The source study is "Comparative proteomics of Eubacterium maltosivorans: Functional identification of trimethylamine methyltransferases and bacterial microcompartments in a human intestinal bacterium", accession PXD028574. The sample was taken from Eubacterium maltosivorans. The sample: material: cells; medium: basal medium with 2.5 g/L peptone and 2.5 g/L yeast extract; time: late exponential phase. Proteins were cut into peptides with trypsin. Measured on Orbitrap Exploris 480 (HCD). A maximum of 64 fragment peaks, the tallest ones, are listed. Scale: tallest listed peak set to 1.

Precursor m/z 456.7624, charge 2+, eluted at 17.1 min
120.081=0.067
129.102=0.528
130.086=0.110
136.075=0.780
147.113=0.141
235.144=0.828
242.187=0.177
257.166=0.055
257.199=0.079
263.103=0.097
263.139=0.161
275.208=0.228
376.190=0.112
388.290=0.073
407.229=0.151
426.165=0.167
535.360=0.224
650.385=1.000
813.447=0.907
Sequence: VYDFLKK (secure)
Chemical formula: C45H69N9O11 | Calculated monoisotopic mass: 911.5117 Da | Explained intensity: 97% | Cleavages seen: 6 of 6 | Protein: NimC/NimA family protein (CPZ25_004665, A0A2A5TGD0) | Location: 4-10 | Residues whose order the peaks leave open: none
Ions assigned: 120.081 imm. F; 129.102 y1-H2O; 130.086 y1-NH3; 136.075 imm. Y; 147.113 y1; 235.144 a2; 242.187 int. LK; 257.199 y2-H2O; 263.103 int. DF; 263.139 b2; 275.208 y2; 388.290 y3; 407.229 y6++; 426.165 int. YDF; 535.360 y4; 650.385 y5; 813.447 y6